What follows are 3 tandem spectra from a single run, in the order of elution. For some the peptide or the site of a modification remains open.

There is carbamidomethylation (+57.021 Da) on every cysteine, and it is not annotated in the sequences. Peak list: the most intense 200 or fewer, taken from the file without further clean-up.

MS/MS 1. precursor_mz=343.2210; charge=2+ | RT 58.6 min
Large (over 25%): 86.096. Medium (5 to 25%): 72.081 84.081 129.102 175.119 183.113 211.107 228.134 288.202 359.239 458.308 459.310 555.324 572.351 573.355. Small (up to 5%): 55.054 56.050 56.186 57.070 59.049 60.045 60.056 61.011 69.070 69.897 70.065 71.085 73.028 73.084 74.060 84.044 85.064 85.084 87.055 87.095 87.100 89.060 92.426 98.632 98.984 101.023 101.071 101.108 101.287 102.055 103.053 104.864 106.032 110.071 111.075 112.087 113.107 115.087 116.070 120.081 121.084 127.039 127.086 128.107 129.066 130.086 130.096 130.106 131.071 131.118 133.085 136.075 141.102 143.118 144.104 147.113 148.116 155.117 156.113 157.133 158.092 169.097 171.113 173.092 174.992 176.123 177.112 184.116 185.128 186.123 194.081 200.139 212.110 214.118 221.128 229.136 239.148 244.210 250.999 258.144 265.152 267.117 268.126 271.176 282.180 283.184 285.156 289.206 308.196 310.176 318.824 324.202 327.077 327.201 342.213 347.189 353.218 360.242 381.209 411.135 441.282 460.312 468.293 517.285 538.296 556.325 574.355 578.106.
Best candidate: GIGGILR (0.35)
Peak assignments: 86.10 immonium L/I; 87.10 immonium L/I iso1; 112.09 immonium R-NH3; 143.12 a2; 158.09 y1-NH3; 171.11 b2; 175.12 y1; 176.12 y1 iso1; 200.14 a3; 228.13 b3; 229.14 b3 iso1; 271.18 y2-NH3; 285.16 b4; 288.20 y2; 289.21 y2 iso1; 441.28 y4-NH3; 458.31 y4; 459.31 y4 iso1; 460.31 y4 iso2

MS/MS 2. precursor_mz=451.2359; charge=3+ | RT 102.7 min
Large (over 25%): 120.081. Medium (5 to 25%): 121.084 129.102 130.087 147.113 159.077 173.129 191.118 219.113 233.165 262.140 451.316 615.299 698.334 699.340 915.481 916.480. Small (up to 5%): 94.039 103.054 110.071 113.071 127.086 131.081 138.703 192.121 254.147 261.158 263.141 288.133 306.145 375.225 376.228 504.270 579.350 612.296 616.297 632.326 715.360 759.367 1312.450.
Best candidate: IFTNIMQEIDK (0.99)
Peak assignments: 120.08 immonium F; 121.08 immonium F iso1; 129.10 y1-H2O; 130.09 y1-NH3; 147.11 y1; 233.17 a2; 261.16 b2; 262.14 y2; 263.14 y2 iso1; 375.23 y3; 376.23 y3 iso1; 504.27 y4; 615.30 y5-NH3; 632.33 y5

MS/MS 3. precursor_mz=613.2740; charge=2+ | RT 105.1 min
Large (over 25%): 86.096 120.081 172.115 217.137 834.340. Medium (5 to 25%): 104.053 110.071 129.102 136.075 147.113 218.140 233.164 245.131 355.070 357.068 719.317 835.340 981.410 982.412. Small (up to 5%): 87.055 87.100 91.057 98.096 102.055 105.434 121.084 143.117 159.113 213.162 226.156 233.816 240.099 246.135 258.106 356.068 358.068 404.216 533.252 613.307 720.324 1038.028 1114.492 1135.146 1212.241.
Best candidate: unknown

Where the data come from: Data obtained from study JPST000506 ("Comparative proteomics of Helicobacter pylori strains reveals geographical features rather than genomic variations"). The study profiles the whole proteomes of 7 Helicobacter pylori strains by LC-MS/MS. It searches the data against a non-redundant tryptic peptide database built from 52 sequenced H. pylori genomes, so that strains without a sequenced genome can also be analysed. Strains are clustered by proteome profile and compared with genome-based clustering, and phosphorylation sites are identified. The proteins had been digested by trypsin.